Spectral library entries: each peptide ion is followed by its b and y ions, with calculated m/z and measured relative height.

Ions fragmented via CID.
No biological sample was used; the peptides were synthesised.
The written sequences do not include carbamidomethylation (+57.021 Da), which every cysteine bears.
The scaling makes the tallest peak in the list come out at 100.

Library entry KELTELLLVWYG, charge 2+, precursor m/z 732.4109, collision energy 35
239.103   9% "y2"; 258.145   2% "b2"; 357.705   1% "b6++"; 371.229   1% "b3"; 414.247   1% "b7++";
425.182   46% "y3"; 470.789   3% "b8++"; 472.277   2% "b4"; 520.324   4% "b9++"; 524.250   7% "y4";
601.319   7% "b5"; 613.363   18% "b10++"; 637.334   18% "y5"; 694.895   61% "b11++"; 714.403   22% "b6";
750.419   4% "y6"; 827.487   27% "b7"; 863.503   3% "y7"; 940.571   27% "b8"; 992.545   1% "y8";
1039.640   100% "b9"; 1093.593   1% "y9"; 1206.677   1% "y10"; 1225.719   32% "b10"; 1335.719   1% "y11"

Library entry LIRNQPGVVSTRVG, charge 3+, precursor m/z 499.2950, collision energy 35
166.108   1% "y3++"; 175.108   1% "y2"; 192.142   1% "b3++"; 227.175   2% "b2"; 249.163   2% "b4++";
260.148   1% "y5++"; 309.682   25% "y6++"; 313.193   3% "b5++"; 331.209   5% "y3"; 359.216   3% "y7++";
361.719   4% "b6++"; 383.277   9% "b3"; 390.230   18% "b7++"; 432.257   25% "y4"; 436.253   26% "y9++";
439.764   100% "b8++"; 489.298   51% "b9++"; 519.289   71% "y5"; 532.814   10% "b10++"; 557.304   1% "y11++";
583.338   3% "b11++"; 618.357   92% "y6"; 625.378   17% "b5"; 635.355   12% "y12++"; 661.389   17% "b12++";
691.897   8% "y13++"; 717.425   9% "y7"; 722.431   1% "b6"; 774.447   4% "y8"; 779.452   6% "b7";
871.500   2% "y9"; 878.521   16% "b8"; 977.589   1% "b9"; 999.558   1% "y10"

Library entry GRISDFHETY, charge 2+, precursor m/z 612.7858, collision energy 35
182.081   4% "y1"; 214.130   1% "b2"; 265.140   1% "b5++"; 283.129   7% "y2"; 327.214   1% "b3";
338.674   1% "b6++"; 406.167   1% "y6++"; 407.204   35% "b7++"; 412.171   2% "y3"; 414.246   9% "b4";
449.682   1% "y7++"; 471.725   97% "b8++"; 506.225   1% "y8++"; 522.249   100% "b9++"; 529.273   67% "b5";
549.230   5% "y4"; 584.275   1% "y9++"; 676.341   19% "b6"; 696.299   23% "y5"; 811.326   1% "y6";
813.400   29% "b7"; 898.358   1% "y7"; 942.443   15% "b8"; 1011.442   1% "y8"; 1043.490   1% "b9"

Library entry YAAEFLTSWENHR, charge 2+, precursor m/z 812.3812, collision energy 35
235.108   2% "b2"; 306.145   4% "b3"; 312.178   5% "y2"; 414.691   1% "y6++"; 426.221   15% "y3";
435.187   6% "b4"; 465.215   2% "y7++"; 521.757   3% "y8++"; 555.263   32% "y4"; 582.256   7% "b5";
595.291   13% "y9++"; 659.812   14% "y10++"; 695.331   45% "y11++"; 695.340   45% "b6"; 725.325   2% "b12++";
730.849   10% "y12++"; 741.343   78% "y5"; 796.388   7% "b7"; 828.375   64% "y6"; 883.420   7% "b8";
929.422   100% "y7"; 1042.506   59% "y8"; 1069.499   7% "b9"; 1189.575   46% "y9"; 1198.542   5% "b10";
1312.584   4% "b11"; 1318.617   9% "y10"; 1389.655   6% "y11"; 1449.643   9% "b12"; 1460.692   1% "y12"